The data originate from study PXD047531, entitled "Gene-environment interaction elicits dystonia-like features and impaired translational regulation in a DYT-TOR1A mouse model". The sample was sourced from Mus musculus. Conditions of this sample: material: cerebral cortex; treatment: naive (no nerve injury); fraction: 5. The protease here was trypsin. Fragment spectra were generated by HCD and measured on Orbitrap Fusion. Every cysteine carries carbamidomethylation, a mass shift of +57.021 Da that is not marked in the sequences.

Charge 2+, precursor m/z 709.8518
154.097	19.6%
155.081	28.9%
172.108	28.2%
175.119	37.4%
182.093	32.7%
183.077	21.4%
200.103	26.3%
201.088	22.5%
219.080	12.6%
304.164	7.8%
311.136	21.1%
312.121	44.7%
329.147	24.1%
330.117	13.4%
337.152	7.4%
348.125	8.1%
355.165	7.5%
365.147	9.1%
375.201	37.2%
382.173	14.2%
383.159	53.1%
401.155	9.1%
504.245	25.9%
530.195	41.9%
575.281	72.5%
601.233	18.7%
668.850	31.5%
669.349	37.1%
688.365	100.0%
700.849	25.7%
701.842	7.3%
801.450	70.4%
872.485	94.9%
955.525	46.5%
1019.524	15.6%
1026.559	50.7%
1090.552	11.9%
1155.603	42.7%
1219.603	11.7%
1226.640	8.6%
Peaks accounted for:
a2: 172.108
y1: 175.119
b2-H2O: 182.093
b2-NH3: 183.077
b2: 200.103
int. AE: 201.088
int. AM(+15.99): 219.080
y2: 304.164
b3-H2O: 311.136
b3-NH3: 312.121
b3: 329.147
int. EAM(+15.99): 348.125
y3: 375.201
b4-H2O: 382.173
b4-NH3: 383.159
y4: 504.245
b5-NH3: 530.195
y5: 575.281
b6-NH3: 601.233
y6: 688.365
precursor-H2O(2+): 700.849
y7: 801.450
y8: 872.485
y9-CH4SO: 955.525
y9: 1019.524
y10-CH4SO: 1026.559
y10: 1090.552
y11-CH4SO: 1155.603
y11: 1219.603
y12-CH4SO: 1226.640
Proposed peptides:
1) QAEAM(+15.99)ALLAEAER (99%)
PTMs: oxidation on M5; Molecular formula: C58H99N17O22S; Calculated mass: 1417.6871 Da; Mass error: +1.4 ppm; Bond coverage: 11 of 12; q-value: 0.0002; Taxon: Mus musculus; Order taken from the database: Q1-A2